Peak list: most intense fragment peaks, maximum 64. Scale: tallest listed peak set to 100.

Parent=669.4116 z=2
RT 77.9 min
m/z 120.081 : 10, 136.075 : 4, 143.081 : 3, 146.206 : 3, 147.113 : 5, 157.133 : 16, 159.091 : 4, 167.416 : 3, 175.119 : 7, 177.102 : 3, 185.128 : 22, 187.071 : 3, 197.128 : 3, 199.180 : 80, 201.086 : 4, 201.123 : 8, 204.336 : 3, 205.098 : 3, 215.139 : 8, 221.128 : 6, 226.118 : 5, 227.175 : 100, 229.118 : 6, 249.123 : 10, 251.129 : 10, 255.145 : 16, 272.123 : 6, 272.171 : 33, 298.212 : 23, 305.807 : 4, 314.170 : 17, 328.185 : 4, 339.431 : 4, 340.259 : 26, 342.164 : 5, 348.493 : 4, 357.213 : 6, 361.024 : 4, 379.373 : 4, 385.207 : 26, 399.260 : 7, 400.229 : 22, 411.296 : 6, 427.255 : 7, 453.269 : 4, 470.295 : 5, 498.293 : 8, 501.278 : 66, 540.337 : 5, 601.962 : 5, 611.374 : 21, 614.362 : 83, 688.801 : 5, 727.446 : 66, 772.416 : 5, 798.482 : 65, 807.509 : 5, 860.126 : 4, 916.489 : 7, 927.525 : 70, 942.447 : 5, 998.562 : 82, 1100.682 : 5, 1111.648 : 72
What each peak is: 157.133 -> int LA-CO, 175.119 -> y1, 185.128 -> int LA, 197.128 -> int IT-H2O, 199.180 -> a2, 201.086 -> int AE, 215.139 -> int IT, 226.118 -> int QP, 227.175 -> b2, 255.145 -> y2-NH3, 272.123 -> int AEA, 272.171 -> y2, 298.212 -> int LLA, 314.170 -> int LAE, 340.259 -> b3, 385.207 -> int LAEA, 399.260 -> int ALIT, 400.229 -> y3, 411.296 -> b4, 427.255 -> int LLAE, 501.278 -> y4, 540.337 -> b5, 611.374 -> b6, 614.362 -> y5, 727.446 -> y6, 798.482 -> y7, 927.525 -> y8, 998.562 -> y9, 1111.648 -> y10
Peptide matches:
1. ILLAEALITQPR (0.99)
Modifications: none
Elemental formula: C61H108N16O17
Theoretical neutral mass: 1336.8078 Da
Precursor error: +0.6 ppm
Share of listed intensity explained: 85%
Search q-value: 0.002
Protein: Uncharacterized protein (THSYN_26420, A0A2K8UEZ9)
Taxon: Candidatus Thiodictyon
Observed mass: 1336.809 Da
Order not shown by the fragments: none

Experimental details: The analysed material came from Candidatus Thiodictyon syntrophicum str. Cad16. Protein digestion was performed with trypsin. The instrument in this experiment was Q Exactive; ions were fragmented by HCD.